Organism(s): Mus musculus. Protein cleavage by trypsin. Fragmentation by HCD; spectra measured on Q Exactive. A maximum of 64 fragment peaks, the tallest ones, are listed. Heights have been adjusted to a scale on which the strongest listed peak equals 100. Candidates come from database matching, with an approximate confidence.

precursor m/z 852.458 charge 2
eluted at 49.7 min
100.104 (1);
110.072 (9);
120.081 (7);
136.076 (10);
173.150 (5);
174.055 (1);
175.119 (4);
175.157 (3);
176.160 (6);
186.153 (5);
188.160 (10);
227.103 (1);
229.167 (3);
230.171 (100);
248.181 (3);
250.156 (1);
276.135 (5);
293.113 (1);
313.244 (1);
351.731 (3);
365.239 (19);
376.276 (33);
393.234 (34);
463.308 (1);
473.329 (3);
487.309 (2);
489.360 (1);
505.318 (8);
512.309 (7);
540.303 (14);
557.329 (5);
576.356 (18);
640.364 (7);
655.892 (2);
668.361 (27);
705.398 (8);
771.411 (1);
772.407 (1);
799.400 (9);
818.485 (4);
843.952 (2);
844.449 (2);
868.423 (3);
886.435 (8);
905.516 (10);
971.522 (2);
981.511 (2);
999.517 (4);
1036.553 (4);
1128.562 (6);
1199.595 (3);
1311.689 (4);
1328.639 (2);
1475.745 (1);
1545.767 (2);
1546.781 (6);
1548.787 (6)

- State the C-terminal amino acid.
  Lysine, symbol K.

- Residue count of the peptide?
  The peptide has 10 residues.

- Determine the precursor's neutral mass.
  That works out to 1702.901 Da: (m/z − 1.00728) × 2.

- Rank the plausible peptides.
  [TMT6plex]-YFQMSLEAEK[TMT6plex]
P(correct): 0.99
Other candidates: -

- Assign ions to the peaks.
  376.276 y1, 505.318 y2, 576.356 y3, 705.398 y4, 818.485 y5, 905.516 y6, 1036.553 y7, 1311.689 y9, 393.234 b1, 540.303 b2, 668.361 b3, 799.400 b4, 886.435 b5, 999.517 b6, 1128.562 b7, 1199.595 b8, 1328.639 b9, 487.309 y2-H2O, 868.423 b5-H2O, 981.511 b6-H2O, 365.239 a1, 512.309 a2, 640.364 a3, 771.411 a4, 971.522 a6, 843.952 precursor-NH3++, 276.135 int(FQ), 120.081 immonium F, 136.076 immonium Y, 230.171 intact tag, 844.449 precursor-NH3++ M+1

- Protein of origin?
  Laminin subunit beta-1 (Lamb1, P02469), residues 1324 to 1333.

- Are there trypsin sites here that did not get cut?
  It has none.

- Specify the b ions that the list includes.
  b1, b2, b3, b4, b5, b6, b7, b8 and b9.

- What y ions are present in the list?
  y1, y2, y3, y4, y5, y6, y7 and y9.